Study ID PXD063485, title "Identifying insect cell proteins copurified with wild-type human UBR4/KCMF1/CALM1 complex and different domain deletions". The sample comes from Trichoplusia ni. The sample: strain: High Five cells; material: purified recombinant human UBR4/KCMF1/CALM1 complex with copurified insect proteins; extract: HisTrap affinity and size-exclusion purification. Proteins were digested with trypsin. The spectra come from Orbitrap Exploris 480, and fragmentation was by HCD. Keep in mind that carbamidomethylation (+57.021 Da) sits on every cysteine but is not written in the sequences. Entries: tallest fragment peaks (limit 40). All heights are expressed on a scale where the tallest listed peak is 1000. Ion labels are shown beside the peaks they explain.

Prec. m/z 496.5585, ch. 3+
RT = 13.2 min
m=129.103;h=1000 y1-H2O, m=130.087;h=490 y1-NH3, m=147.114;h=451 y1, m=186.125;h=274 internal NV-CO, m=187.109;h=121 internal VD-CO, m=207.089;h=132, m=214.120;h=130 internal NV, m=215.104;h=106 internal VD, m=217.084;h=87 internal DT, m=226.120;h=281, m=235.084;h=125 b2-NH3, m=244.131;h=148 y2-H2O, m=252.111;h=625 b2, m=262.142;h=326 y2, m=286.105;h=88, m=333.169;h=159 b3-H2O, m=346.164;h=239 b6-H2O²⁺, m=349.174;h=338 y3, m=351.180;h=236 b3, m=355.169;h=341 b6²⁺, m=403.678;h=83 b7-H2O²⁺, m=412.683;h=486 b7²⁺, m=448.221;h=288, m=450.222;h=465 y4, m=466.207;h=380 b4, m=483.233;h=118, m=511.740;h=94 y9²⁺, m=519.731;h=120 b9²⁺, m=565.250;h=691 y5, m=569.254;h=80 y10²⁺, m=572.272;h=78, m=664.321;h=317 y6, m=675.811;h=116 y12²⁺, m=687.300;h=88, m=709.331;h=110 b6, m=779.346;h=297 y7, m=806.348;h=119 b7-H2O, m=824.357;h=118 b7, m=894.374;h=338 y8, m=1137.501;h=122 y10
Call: HNVDKDDVDTSDK, confident
PTMs: none; Theoretical neutral mass: 1486.6536 Da; Backbone bonds with an ion: 12 of 12; Species: Trichoplusia ni